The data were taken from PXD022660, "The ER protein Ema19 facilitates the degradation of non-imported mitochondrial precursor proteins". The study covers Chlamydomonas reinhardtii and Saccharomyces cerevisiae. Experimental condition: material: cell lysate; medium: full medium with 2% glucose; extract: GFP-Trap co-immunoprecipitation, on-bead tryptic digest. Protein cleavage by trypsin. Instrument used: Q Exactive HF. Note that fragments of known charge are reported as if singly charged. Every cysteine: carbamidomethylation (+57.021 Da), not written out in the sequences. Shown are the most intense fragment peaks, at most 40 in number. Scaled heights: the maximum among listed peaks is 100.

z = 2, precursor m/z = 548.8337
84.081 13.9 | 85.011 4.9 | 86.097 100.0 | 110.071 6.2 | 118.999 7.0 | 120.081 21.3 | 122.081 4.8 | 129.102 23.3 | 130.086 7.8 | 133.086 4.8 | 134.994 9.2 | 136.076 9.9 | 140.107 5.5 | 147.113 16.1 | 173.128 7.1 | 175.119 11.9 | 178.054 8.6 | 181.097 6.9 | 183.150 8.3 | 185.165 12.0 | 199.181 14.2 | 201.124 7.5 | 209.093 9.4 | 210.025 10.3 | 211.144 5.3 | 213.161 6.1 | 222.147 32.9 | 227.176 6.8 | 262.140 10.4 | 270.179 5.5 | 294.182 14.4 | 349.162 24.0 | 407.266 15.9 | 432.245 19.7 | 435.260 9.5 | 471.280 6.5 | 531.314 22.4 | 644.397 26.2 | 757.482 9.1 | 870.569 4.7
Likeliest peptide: EPLLLVGLDK (prob. 0.99)
Calculated mass: 1095.6540 Da
Share of listed intensity explained: 60%
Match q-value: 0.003
From protein: Small ribosomal subunit protein uS9A (RPS16A, P0CX51)
Position in protein: 50-59
Protein's organism: Saccharomyces cerevisiae
Measured neutral mass: 1095.653 Da
Peptide ends: one end was not made by the enzyme
Stretches of unproven order: E1-P2, G7-L8
Annotated peaks:
84.081 13.9 = imm K-NH3 | 85.011 4.9 = ? | 86.097 100.0 = imm L/I | 110.071 6.2 = ? | 118.999 7.0 = ? | 120.081 21.3 = ? | 122.081 4.8 = ? | 129.102 23.3 = y1-H2O | 130.086 7.8 = y1-NH3 | 133.086 4.8 = ? | 134.994 9.2 = ? | 136.076 9.9 = ? | 140.107 5.5 = ? | 147.113 16.1 = y1 | 173.128 7.1 = ? | 175.119 11.9 = ? | 178.054 8.6 = ? | 181.097 6.9 = ? | 183.150 8.3 = internal PL-CO | 185.165 12.0 = internal LV-CO | 199.181 14.2 = internal LL-CO | 201.124 7.5 = ? | 209.093 9.4 = b2-H2O | 210.025 10.3 = ? | 211.144 5.3 = internal PL | 213.161 6.1 = internal LV | 222.147 32.9 = ? | 227.176 6.8 = internal LL | 262.140 10.4 = y2 | 270.179 5.5 = internal LVG | 294.182 14.4 = ? | 349.162 24.0 = ? | 407.266 15.9 = ? | 432.245 19.7 = y4 | 435.260 9.5 = b4-H2O | 471.280 6.5 = ? | 531.314 22.4 = y5 | 644.397 26.2 = y6 | 757.482 9.1 = y7 | 870.569 4.7 = y8